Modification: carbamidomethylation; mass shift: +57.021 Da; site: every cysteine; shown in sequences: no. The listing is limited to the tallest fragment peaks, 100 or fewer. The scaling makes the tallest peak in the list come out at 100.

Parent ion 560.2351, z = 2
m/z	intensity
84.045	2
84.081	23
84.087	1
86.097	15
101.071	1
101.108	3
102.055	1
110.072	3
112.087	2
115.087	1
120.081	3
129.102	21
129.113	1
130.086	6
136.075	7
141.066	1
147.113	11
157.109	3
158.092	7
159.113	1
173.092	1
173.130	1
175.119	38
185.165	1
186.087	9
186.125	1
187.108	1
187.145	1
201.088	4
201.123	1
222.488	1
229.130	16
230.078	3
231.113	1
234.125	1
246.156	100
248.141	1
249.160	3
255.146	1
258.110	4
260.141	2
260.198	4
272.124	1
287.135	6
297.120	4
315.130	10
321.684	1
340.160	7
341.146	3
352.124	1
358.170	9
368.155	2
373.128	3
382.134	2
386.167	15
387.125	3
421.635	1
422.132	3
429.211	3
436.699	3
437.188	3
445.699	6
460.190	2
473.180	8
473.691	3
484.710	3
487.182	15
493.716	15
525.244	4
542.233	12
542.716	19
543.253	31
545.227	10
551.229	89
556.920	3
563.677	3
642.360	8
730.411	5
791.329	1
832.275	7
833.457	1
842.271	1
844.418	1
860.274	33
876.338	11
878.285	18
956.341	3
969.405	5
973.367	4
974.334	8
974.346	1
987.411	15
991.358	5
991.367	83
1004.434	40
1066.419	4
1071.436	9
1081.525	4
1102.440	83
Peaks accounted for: 551.229 [precursor-H2O(2+)], 1004.434 [y8], 860.274 [b7], 84.081 [imm K-NH3], 129.102 [y1-H2O], 86.097 [imm L/I], 493.716 [y8-H2O(2+)], 987.411 [y8-NH3], 147.113 [y1], 832.275 [a7], 136.075 [imm Y], 130.086 [y1-NH3], 445.699 [y7(2+)], 260.198 [y2], 973.367 [b8], 230.078 [b2], 101.108 [imm K], 436.699 [y7-H2O(2+)], 956.341 [b8-NH3], 437.188 [y7-NH3(2+)], 842.271 [b7-H2O], 791.329 [y6]
Call: DNVSNYELK with a calcium ion in place of two protons (+37.947 Da) (unlocalised)
Match probability: 90%
Measured neutral mass: 1118.456 Da

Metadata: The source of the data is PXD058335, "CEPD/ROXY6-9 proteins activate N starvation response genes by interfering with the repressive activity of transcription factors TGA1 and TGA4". This sample is of Arabidopsis thaliana origin. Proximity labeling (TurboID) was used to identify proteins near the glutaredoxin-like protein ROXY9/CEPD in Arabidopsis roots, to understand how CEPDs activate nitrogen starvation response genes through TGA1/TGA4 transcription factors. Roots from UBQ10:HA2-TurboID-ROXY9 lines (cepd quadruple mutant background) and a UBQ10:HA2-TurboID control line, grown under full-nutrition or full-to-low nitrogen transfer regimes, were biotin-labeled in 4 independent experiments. Recorded for this sample: strain: Col-0; material: root; treatment: biotin 150 µM, 1 h; extract: streptavidin pull-down of biotinylated proteins. The proteins underwent trypsin digestion. Data acquired on Q Exactive HF. Processing: isotope clusters collapsed and converted to charge 1; other peaks left as measured.